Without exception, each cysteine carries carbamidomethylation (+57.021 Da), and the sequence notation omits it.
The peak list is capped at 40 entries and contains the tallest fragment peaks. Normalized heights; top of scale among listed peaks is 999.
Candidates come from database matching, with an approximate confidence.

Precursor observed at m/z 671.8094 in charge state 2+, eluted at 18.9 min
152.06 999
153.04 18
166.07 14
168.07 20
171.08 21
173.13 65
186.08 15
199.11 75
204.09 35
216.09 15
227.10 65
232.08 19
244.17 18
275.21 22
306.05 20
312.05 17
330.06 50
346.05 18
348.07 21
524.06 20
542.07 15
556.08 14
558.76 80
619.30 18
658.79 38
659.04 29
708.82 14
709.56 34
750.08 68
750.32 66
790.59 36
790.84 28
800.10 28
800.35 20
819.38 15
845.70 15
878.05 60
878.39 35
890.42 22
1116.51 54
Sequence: PEPEAAEGDGDKK, probability 80%
Neutral mass: 1341.604 Da
Fragment assignments: y2 = 275.21; y6 = 619.30; y8 = 819.38; y9 = 890.42; y11 = 1116.51; y11 2+ = 558.76; b2 = 227.10; a2 = 199.11

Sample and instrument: Proteolysis: trypsin. These are HCD spectra.